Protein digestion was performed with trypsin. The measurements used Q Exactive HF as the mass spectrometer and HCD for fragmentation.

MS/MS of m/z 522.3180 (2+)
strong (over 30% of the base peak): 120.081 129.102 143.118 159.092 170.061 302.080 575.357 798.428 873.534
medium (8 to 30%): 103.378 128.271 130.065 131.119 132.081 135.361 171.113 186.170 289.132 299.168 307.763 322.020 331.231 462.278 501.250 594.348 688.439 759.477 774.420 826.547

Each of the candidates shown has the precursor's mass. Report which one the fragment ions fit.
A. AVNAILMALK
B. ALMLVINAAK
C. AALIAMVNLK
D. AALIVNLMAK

Candidate A, AVNAILMALK.

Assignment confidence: 0.99
Fragment matches: y1-H2O 129.102, a2 143.118, b2 171.113, int NAI 299.168, y3 331.231, y4 462.278, y5 575.357, y6 688.439, y7 759.477, y8 873.534